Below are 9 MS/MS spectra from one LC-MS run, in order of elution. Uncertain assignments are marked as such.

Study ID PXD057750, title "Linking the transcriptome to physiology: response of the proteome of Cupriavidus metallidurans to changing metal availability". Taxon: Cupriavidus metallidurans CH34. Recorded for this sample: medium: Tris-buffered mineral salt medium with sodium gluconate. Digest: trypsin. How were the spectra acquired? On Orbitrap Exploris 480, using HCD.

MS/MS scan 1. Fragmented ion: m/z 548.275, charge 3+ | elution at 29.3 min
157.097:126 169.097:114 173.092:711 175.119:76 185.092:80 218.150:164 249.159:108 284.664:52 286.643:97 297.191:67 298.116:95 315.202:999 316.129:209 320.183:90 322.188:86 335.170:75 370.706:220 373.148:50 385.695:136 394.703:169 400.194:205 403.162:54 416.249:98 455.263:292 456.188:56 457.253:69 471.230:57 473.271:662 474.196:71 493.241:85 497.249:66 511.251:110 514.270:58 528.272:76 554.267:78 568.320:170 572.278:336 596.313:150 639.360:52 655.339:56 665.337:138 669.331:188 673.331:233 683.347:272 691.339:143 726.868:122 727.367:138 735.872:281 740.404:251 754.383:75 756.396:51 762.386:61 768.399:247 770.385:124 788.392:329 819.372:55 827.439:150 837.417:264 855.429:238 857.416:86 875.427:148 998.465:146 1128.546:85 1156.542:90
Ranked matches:
1. TAAGRDPVSPW[Dioxidation]GTPAK - very likely
Molecular formula: C71H111N21O24 | Bond coverage: 11 of 15 | Stretches of unproven order: T1-A2, A3-R5, A15-K16
Marked peaks:
- 315.202: y3
- 173.092: b2
- 473.271: y5
- 572.278: b6
- 788.392: y7
- 455.263: y5-H2O
- 735.872: y14(2+)
- 837.417: b9-H2O
- 740.404: a8
- 768.399: b8
- 855.429: b9
- 673.331: y6-H2O
- 316.129: int. PW[Dioxidation]
- 400.194: int. AGRD
- 669.331: b7
- 394.703: y7(2+)
- 218.150: y2
- 827.439: a9
- 875.427: y8
- 691.339: y6
- 727.367: y14-H2O(2+) isotope
- 385.695: y7-H2O(2+)
- 157.097: int. SP-CO
- 770.385: y7-H2O
- 726.868: y14-H2O(2+)
- 169.097: int. PA
- 416.249: y4
- 286.643: b6(2+)
- 857.416: y8-H2O
- 185.092: int. SP
- 554.267: b6-H2O
- 335.170: b7(2+)
- 474.196: int. PW[Dioxidation]GT
- 457.253: b5
- 297.191: y3-H2O
- 762.386: y15-H2O(2+)
- 403.162: int. SPW[Dioxidation]
- 373.148: int. PW[Dioxidation]G

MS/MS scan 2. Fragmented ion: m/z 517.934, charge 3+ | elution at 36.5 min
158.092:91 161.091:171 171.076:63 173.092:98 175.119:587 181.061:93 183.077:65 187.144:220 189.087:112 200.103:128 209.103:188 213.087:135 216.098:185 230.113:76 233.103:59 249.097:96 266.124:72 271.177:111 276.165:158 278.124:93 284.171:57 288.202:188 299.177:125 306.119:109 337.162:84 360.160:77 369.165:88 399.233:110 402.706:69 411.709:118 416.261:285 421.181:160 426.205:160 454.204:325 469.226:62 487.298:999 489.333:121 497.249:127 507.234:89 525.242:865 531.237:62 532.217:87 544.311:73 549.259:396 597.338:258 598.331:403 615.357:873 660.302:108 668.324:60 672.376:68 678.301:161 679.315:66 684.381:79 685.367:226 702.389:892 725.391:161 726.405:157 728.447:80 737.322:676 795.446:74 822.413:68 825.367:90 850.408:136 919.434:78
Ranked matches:
1. STQHAPDISQAQIR - near certain
Molecular formula: C64H106N22O23 | Bond coverage: 10 of 13 | Stretches of unproven order: S1-T2, Q3-H4, P6-D7
Marked peaks:
- 487.298: y4
- 702.389: y6
- 615.357: y5
- 525.242: b5
- 737.322: b7
- 175.119: y1
- 598.331: y5-NH3
- 454.204: b4
- 416.261: y3
- 685.367: y6-NH3
- 288.202: y2
- 209.103: int. HA
- 216.098: int. SQ
- 161.091: a2
- 421.181: int. HAPD
- 850.408: b8
- 213.087: int. PD
- 200.103: int. QA
- 497.249: a5
- 189.087: b2
- 271.177: y2-NH3
- 399.233: y3-NH3
- 158.092: y1-NH3
- 507.234: b5-H2O
- 369.165: b7(2+)
- 337.162: int. QHA
- 684.381: y6-H2O
- 919.434: b9-H2O
- 360.160: b7-H2O(2+)
- 230.113: int. TQ
- 266.124: int. QH
- 822.413: a8
- 171.076: b2-H2O
- 469.226: b9(2+)

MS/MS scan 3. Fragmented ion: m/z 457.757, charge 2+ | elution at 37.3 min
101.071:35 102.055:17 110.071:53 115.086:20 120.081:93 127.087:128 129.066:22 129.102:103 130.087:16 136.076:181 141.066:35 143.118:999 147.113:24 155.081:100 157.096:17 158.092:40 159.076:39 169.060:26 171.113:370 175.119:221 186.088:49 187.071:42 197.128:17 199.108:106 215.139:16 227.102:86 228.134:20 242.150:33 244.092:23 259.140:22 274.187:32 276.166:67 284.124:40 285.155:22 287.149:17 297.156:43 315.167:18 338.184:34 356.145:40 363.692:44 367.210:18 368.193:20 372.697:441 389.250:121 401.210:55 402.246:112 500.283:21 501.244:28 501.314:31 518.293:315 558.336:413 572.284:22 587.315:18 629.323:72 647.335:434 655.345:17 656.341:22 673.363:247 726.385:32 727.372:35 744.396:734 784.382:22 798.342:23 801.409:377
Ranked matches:
1. GIAN[Deamidated]GVQVR - near certain
Molecular formula: C38H67N13O13 | Bond coverage: 7 of 8 | Stretches of unproven order: G1-I2
Marked peaks:
- 143.118: a2
- 744.396: y7
- 558.336: y5
- 171.113: b2
- 673.363: y6
- 175.119: y1
- 402.246: y3
- 129.102: int. GV-CO
- 187.071: int. AN[Deamidated]
- 158.092: y1-NH3
- 159.076: int. AN[Deamidated]-CO
- 727.372: y7-NH3
- 101.071: immonium Q
- 242.150: b3
- 274.187: y2
- 501.314: y4
- 244.092: int. AN[Deamidated]G
- 656.341: y6-NH3
- 285.155: int. GVQ
- 228.134: int. VQ
- 157.096: int. GV

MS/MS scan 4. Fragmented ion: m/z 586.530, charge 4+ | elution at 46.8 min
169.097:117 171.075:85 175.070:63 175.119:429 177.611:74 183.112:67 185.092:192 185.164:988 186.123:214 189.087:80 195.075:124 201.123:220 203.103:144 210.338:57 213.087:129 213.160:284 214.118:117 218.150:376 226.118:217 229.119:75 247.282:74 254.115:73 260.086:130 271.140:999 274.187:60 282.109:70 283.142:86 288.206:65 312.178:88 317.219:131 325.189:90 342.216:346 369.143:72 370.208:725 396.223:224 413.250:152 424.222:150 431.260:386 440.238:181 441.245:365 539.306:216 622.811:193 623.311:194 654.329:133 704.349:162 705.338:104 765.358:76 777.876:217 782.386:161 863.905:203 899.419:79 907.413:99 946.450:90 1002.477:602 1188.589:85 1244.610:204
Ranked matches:
1. IVETSSGDFYGK[Carbamidomethyl]GYQDVQHR - likely
Marked peaks:
- 185.164: a2
- 1002.477: y8
- 175.119: y1
- 213.160: b2
- 777.876: y12(2+)
- 539.306: y4
- 1244.610: y10
- 863.905: y14(2+)
- 623.311: y10(2+) isotope
- 622.811: y10(2+)
- 440.238: y3
- 704.349: y11(2+)
- 782.386: y6
- 654.329: y5
- 260.086: int. SGD
- 907.413: y15(2+)
- 312.178: y2
- 765.358: y6-NH3

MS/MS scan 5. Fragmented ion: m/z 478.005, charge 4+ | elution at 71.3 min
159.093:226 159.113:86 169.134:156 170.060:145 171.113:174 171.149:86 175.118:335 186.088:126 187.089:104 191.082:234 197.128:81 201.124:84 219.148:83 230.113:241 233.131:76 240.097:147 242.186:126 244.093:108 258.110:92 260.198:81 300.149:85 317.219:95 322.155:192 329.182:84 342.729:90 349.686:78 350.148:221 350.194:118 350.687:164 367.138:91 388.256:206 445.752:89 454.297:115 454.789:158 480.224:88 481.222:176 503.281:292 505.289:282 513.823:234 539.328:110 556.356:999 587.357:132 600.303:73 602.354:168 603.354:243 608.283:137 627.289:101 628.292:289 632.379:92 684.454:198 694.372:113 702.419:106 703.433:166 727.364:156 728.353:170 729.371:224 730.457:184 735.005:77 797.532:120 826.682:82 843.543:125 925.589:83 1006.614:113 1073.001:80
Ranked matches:
1. YWEQEFTQLKPVK[Carbamidomethyl]R - likely
Marked peaks:
- 556.356: y4
- 175.118: y1
- 513.823: y8(2+)
- 159.093: immonium W
- 350.148: b2
- 684.454: y5
- 322.155: a2
- 454.789: y7-NH3(2+)
- 587.357: y9(2+)
- 797.532: y6
- 539.328: y4-NH3
- 342.729: y5(2+)
- 925.589: y7

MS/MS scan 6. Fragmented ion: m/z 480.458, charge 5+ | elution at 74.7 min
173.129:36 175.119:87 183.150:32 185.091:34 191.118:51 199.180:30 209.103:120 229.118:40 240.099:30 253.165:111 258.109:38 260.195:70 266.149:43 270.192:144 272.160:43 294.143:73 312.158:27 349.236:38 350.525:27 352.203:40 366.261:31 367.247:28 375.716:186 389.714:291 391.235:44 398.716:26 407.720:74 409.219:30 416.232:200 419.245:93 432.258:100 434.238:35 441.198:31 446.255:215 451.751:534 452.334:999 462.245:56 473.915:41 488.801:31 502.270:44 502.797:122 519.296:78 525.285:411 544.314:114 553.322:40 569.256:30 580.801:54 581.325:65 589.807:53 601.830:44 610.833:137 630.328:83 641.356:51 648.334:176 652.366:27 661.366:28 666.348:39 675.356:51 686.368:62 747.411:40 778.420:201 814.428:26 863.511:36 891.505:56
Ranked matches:
1. LLREEHLLTN[Deamidated]EFAQQRPFR - near certain
Molecular formula: C107H168N32O31 | Bond coverage: 11 of 18 | Stretches of unproven order: L1-E5, Q15-F18
Marked peaks:
- 451.751: y7(2+)
- 525.285: y8(2+)
- 389.714: b6(2+)
- 446.255: b7(2+)
- 778.420: b6
- 416.232: y6(2+)
- 270.192: int. LR
- 610.833: b10(2+)
- 502.797: b8(2+)
- 544.314: b9-H2O(2+)
- 175.119: y1
- 407.720: y6-NH3(2+)
- 686.368: y5-NH3
- 891.505: b7
- 580.801: y9-H2O(2+)
- 589.807: y9(2+)
- 641.356: b5
- 675.356: b11(2+)
- 601.830: b10-H2O(2+)
- 553.322: b9(2+)
- 352.203: y5(2+)
- 666.348: b11-H2O(2+)
- 863.511: a7
- 199.180: a2
- 350.525: y8(3+)
- 814.428: y6-NH3

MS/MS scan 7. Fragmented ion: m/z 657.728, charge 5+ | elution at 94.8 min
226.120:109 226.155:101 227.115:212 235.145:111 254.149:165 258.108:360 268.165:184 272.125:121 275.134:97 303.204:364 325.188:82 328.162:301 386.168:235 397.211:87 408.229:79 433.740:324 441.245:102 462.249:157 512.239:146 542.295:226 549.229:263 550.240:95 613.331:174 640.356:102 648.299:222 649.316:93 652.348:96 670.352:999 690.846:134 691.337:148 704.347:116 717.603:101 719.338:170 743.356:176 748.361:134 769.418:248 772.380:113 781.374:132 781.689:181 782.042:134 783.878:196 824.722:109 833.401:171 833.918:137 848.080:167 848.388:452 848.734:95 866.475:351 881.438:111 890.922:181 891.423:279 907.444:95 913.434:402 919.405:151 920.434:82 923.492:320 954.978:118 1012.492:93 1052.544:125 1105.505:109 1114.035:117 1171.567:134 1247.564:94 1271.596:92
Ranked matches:
1. SLFAKPVAEN[Deamidated]GFNKDVADLDREYTNADGVK - likely
2. SLFAKPVAENGFN[Deamidated]KDVADLDREYTNADGVK - long shot
Marked peaks for the leading candidate:
- 913.434: y25(3+)
- 303.204: y3
- 891.423: y16(2+) isotope
- 783.878: y14(2+)
- 268.165: int. PVA
- 890.922: y16(2+)
- 833.401: y15(2+)
- 848.080: y23(3+)
- 512.239: int. PVAEN[Deamidated]
- 690.846: y12(2+)
- 748.361: y13(2+)
- 1171.567: y21(2+)
- 781.374: y21(3+)
- 272.125: int. DGV
- 954.978: y17(2+)
- 1114.035: y20(2+)
- 704.347: y7
- 1105.505: y20-NH3(2+)
- 1271.596: y23(2+)
- 397.211: int. PVAE

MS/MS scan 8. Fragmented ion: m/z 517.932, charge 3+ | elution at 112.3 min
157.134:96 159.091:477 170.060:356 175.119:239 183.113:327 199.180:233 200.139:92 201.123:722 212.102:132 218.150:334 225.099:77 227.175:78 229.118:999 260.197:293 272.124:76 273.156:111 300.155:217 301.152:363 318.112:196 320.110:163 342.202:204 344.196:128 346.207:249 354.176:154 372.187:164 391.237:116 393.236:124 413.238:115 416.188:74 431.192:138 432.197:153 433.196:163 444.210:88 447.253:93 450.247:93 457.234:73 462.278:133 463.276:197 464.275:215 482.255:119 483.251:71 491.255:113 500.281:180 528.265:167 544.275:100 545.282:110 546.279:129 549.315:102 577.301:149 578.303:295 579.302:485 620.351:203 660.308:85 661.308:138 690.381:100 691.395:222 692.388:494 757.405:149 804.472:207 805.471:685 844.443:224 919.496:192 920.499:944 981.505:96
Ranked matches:
1. WGDVIHSHAVQFR - very likely
Molecular formula: C71H102N22O18 | Bond coverage: 7 of 12 | Stretches of unproven order: W1-I5, Q11-F12
Marked peaks:
- 159.091: immonium W
- 175.119: y1
- 844.443: y7
- 620.351: y5
- 757.405: y6
- 482.255: y8-H2O(2+)
- 491.255: y8(2+)
- 549.315: y4
- 981.505: y8
- 450.247: y3

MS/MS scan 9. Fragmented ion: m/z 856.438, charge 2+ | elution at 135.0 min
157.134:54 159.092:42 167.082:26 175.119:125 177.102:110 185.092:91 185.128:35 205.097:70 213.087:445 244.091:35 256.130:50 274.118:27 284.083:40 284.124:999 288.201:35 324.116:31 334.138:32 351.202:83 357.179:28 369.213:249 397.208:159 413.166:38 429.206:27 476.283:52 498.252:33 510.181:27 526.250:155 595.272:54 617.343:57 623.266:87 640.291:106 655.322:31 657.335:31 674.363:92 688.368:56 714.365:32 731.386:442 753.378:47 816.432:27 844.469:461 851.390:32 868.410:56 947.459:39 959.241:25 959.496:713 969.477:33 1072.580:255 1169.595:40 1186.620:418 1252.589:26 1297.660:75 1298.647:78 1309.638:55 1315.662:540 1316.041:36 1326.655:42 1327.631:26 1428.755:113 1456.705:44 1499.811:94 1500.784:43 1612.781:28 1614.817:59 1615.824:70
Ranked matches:
1. PDAIENIDIGGPTMLR - near certain
Molecular formula: C73H122N20O25S | Bond coverage: 13 of 15 | Stretches of unproven order: P12-M14
Marked peaks:
- 284.124: b3
- 959.496: y9
- 1315.662: y12
- 844.469: y8
- 213.087: b2
- 731.386: y7
- 1186.620: y11
- 1072.580: y10
- 369.213: a4
- 397.208: b4
- 526.250: b5
- 175.119: y1
- 1428.755: y13
- 640.291: b6
- 674.363: y6
- 185.092: a2
- 623.266: b6-NH3
- 1298.647: y12-NH3
- 1297.660: y12-H2O
- 1615.824: y15 isotope
- 1614.817: y15
- 617.343: y5
- 868.410: b8
- 157.134: int. AI-CO
- 256.130: a3
- 753.378: b7
- 1169.595: y11-NH3
- 244.091: int. EN
- 288.201: y2
- 185.128: int. AI
- 498.252: a5
- 714.365: y7-NH3
- 657.335: y6-NH3
- 357.179: int. IEN